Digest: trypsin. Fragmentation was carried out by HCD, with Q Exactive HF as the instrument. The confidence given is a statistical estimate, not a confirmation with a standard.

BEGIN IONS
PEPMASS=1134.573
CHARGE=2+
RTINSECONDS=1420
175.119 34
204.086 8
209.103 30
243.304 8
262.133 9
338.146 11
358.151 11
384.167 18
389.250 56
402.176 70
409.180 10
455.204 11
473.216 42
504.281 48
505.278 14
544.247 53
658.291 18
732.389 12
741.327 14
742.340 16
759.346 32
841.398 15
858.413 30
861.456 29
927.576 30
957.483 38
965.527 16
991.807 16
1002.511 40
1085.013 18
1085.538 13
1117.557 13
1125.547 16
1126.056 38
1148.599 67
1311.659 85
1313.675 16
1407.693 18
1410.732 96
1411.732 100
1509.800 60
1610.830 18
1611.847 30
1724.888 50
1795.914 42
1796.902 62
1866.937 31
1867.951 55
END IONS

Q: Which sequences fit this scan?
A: YTHAANTVVYSSNKIDDTIR
Confidence in the match: 99%

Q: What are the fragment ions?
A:
y1+ 175.119
internal HA 209.103
b3-H2O+ 384.167
y3+ 389.250
b3+ 402.176
b4-H2O+ 455.204
b4+ 473.216
y4+ 504.281
b5+ 544.247
b6+ 658.291
y6+ 732.389
b7-H2O+ 741.327
b7+ 759.346
b8-NH3+ 841.398
b8+ 858.413
b9+ 957.483
y18++ 1002.511
precursor-H2O++ 1125.547
precursor-NH3++ 1126.056
y10+ 1148.599
y11+ 1311.659
y12+ 1410.732
y12+ iso1 1411.732
y13+ 1509.800
y14+ 1610.830
y14+ iso1 1611.847
y15+ 1724.888
y16+ 1795.914
y17+ 1866.937
y17+ iso1 1867.951

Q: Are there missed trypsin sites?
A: 1 altogether: after K14.

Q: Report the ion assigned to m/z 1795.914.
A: The peak at m/z 1795.914 is the ion y16+, which here means the last 16 residues (ANTVVYSSNKIDDTIR), charge 1+.